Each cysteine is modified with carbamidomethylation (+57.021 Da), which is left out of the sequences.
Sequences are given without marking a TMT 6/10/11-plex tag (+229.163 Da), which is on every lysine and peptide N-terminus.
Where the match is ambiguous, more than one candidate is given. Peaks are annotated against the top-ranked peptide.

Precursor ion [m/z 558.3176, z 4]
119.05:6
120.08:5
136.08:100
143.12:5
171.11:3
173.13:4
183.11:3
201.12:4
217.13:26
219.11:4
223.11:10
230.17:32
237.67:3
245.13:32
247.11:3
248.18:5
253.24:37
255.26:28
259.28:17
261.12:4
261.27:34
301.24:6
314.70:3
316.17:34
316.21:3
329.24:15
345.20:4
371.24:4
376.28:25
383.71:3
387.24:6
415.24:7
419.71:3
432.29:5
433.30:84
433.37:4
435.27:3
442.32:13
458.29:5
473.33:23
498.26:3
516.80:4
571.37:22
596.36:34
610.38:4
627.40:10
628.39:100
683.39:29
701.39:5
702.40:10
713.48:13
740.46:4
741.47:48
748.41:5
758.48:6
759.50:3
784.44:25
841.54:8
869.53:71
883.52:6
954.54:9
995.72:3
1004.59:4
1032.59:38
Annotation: y1 = 376.28, y2 = 433.30, y3 = 596.36, y4 = 683.39, y5 = 784.44, y7 = 954.54, b1 = 329.24, b2 = 442.32, b3 = 571.37, b4 = 628.39, b5 = 741.47, b6 = 869.53, b7 = 1032.59, y5-H2O^2 = 383.71, b4-H2O = 610.38, a1 = 301.24, a5 = 713.48, a6 = 841.54, a7 = 1004.59, internal-GL-CO = 143.12, internal-GL = 171.11, internal-VT-CO = 173.13, internal-VT-H2O = 183.11, internal-VT = 201.12, internal-PF-CO = 217.13, internal-FA = 219.11, internal-PF = 245.13, internal-YP = 261.12, internal-PFA = 316.17, internal-PFAV = 415.24, immonium F = 120.08, immonium Y = 136.08, tag ion = 230.17
Potential peptides:
1) VLEGLQYPFAVTSYGK (confidence 0.99)
PTMs: only the fixed ones
Formula: C100[13C]8H166N20[15N]2O28
Mass error: -1.7 ppm
Matched intensity: 76%
Bond coverage: 13 of 15
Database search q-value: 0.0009
Precursor neutral mass: 2229.241 Da
Order not shown by the fragments: P8-F9, A10-V11

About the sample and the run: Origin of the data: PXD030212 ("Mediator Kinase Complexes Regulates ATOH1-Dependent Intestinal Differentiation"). Sample source (organism): Mus musculus. Experimental condition: material: small intestinal organoids. Proteolysis was carried out with trypsin. Mass spectrometer: Orbitrap Exploris 480.